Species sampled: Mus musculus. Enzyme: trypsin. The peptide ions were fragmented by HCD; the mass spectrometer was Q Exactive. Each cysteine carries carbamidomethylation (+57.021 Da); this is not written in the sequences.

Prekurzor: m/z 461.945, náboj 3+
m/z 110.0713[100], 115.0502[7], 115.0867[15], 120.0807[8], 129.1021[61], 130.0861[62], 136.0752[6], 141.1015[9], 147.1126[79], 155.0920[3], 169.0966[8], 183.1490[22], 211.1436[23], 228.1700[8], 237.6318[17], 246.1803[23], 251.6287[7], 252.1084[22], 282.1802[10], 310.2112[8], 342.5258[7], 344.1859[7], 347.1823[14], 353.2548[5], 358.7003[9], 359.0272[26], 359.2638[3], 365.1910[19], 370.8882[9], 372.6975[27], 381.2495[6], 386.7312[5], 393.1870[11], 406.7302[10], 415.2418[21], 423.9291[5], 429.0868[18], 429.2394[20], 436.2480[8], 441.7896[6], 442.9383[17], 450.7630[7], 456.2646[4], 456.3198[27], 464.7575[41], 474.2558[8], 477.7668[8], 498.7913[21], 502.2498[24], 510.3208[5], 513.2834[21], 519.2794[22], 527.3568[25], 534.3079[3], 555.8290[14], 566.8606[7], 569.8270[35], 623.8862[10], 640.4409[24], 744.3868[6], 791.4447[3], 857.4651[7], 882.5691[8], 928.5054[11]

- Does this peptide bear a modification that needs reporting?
  Yes, the peptide is modified: a diglycine remnant of ubiquitin on K5.

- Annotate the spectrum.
  147.1126 is y1; 246.1803 is y2; 359.2638 is y3; 456.3198 is y4; 527.3568 is y5; 640.4409 is y6; 882.5691 is y7; 441.7896 is y7(2+); 510.3208 is y8(2+); 566.8606 is y9(2+); 623.8862 is y10(2+); 252.1084 is b2; 365.1910 is b3; 502.2498 is b4; 251.6287 is b4(2+); 744.3868 is b5; 372.6975 is b5(2+); 857.4651 is b6; 429.2394 is b6(2+); 928.5054 is b7; 464.7575 is b7(2+); 513.2834 is b8(2+); 569.8270 is b9(2+); 129.1021 is y1-H2O; 130.0861 is y1-NH3; 228.1700 is y2-H2O; 347.1823 is b3-H2O; 474.2558 is a4; 456.2646 is parent-NH3(3+); 141.1015 is internal-AP-CO; 169.0966 is internal-AP; 183.1490 is internal-PL-CO; 211.1436 is internal-PL; 282.1802 is internal-IAP; 310.2112 is internal-PLV; 381.2495 is internal-APLV; 110.0713 is immonium H

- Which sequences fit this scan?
  HNLHK[GG]IAPLVK
Probability correct: 99%
Lower-ranked matches: none found

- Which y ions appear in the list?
  y1, y2, y3, y4, y5, y6, y7, y8, y9 and y10.